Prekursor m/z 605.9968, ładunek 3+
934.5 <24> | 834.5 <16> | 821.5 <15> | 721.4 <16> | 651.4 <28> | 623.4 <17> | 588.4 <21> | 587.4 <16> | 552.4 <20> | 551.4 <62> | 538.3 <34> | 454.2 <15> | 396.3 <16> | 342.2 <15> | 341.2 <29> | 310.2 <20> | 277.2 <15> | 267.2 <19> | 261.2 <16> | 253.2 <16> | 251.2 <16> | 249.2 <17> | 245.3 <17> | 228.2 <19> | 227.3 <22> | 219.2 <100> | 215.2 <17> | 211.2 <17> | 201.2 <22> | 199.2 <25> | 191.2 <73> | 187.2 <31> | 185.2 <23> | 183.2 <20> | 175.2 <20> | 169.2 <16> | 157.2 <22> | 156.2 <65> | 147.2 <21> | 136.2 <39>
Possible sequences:
1) FALPTSDHILGLPIGQH: 0.90
Chemical formula: C84H130N22O23
Calculated mass: 1814.9679 Da
Mass error: +0.4 ppm
Share of listed intensity explained: 42%
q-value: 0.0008
Protein's organism: Apis mellifera
Specificity: one end was not made by the enzyme
Annotation: {"y1": 156.2, "a2": 191.2, "b2-H2O": 201.2, "b2": 219.2, "y2-NH3": 267.2, "y3": 341.2, "y4": 454.2, "y5": 551.4, "y5 isotope": 552.4, "y7": 721.4, "y8": 834.5}

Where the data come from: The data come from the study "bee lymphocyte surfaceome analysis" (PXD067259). Sample origin: Apis mellifera. Experimental condition: material: hemocytes; extract: cell-surface tryptic shaving peptides. The protein sample was treated with trypsin for digestion. MS instrument: Orbitrap Exploris 240 | fragmentation: HCD. Low-resolution MS/MS; allow 0.5 m/z on fragment masses.